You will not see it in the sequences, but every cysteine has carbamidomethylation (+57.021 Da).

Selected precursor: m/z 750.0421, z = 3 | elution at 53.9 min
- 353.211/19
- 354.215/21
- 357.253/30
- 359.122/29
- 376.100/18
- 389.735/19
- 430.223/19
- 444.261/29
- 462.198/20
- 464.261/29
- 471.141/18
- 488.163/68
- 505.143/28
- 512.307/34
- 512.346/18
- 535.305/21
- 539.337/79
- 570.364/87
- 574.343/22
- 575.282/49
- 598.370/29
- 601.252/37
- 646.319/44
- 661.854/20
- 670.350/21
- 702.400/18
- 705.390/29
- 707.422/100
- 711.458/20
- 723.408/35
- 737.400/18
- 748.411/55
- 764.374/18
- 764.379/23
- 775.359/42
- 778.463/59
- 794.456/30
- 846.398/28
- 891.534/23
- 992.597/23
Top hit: LYMEARPLEEGLAEAIDDGR 0.90
Mods: none; Molecular formula: C96H154N26O34S; Calculated mass: 2247.0841 Da; Share of listed intensity explained: 15%; Bonds covered: 6 of 19; Order not fixed by the main ion series: L1-R6, P7-L12, D17-R20
Assigned peaks: y4 = 462.198 | y5 = 575.282 | y6 = 646.319 | y7 = 775.359 | y8 = 846.398 | b6 = 764.374

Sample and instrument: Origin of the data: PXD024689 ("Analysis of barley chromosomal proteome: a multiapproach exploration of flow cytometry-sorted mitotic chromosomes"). The analysed material came from Hordeum vulgare. Recorded for this sample: strain: Morex. The protease used was trypsin. The measurements were made on maXis.